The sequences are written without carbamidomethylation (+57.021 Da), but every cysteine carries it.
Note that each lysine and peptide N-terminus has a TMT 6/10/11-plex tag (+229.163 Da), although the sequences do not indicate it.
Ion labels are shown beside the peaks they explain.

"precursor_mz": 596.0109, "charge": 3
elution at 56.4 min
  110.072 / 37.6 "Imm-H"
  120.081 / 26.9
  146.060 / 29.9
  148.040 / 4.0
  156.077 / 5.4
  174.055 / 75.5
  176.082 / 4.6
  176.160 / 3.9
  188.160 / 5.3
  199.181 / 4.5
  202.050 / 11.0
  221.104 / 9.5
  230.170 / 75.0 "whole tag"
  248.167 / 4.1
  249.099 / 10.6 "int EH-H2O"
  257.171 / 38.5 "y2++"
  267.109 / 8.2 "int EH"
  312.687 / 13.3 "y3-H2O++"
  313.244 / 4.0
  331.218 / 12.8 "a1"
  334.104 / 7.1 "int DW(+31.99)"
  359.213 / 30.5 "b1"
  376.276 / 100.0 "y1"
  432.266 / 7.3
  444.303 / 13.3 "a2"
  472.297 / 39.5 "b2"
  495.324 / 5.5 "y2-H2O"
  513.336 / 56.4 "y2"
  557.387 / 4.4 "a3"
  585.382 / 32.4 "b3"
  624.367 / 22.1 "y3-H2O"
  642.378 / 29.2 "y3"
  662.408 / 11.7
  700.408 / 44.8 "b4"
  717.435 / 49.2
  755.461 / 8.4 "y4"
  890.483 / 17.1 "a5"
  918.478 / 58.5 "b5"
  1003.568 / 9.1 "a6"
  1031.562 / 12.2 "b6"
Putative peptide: ELIDW(+31.99)LIEHK
Estimated probability: 90%
Modifications: dioxidation on W5; Molecular formula: C77[13C]8H134N16[15N]2O23; Bond coverage: 9 of 9; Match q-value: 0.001; Observed mass: 1785.011 Da; Order taken from the database: none

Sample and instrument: Origin (species): Mus musculus. The sample: strain: C57BL/6 background; material: tibialis anterior muscle; health: mixed: healthy and Duchenne muscular dystrophy models; time: 80 weeks of age; multiplexed genotypes: wild type, mdx, mdx52 (3 mice each); fraction: IEF fraction 58. The proteins were cleaved with trypsin. MS instrument: Q Exactive | fragmentation: HCD.